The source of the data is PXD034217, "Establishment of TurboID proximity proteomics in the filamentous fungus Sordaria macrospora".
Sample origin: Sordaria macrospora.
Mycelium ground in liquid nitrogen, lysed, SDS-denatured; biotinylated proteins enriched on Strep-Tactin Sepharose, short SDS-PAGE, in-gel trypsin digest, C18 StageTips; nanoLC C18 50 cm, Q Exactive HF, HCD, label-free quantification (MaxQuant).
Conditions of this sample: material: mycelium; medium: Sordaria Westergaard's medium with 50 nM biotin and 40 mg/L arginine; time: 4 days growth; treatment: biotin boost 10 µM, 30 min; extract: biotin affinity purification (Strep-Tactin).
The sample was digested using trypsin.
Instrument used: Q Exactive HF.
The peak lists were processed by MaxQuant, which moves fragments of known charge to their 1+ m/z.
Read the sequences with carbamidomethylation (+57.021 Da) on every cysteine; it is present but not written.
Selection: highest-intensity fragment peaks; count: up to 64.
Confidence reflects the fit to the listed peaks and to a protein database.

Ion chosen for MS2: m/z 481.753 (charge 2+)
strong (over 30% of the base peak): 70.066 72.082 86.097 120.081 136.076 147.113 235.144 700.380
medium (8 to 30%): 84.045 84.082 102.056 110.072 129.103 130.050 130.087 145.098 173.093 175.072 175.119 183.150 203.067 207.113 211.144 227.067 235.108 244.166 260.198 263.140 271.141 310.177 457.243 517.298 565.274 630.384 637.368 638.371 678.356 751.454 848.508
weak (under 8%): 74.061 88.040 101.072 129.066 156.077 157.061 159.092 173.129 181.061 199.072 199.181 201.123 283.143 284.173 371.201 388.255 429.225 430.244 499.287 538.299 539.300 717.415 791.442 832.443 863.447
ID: VYGVNWPK
ID confidence: fairly confident
Close rivals: TACGDVVIK (doubtful)
The evidence is split between these peptides.
Mods: none | Elemental formula: C47H67N11O11 | Calculated mass: 961.5022 Da | Matched intensity: 40% | Cleavages seen: 5 of 7 | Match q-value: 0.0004 | Measured neutral mass: 961.491 Da | Order taken from the database: G3-N5
Assignments (top candidate): {"y1 +K": 147.113, "y2 +P": 244.166, "y3 +W": 430.244, "y6 +GVN": 700.380, "y7 +Y": 863.447, "b2 +VY": 263.140, "y1-H2O": 129.103, "y1-NH3": 130.087, "a2": 235.144, "int GVN": 271.141, "Imm-P": 70.066, "Imm-V": 72.082, "Imm-K-NH3": 84.082, "Imm-Y": 136.076, "Imm-W": 159.092}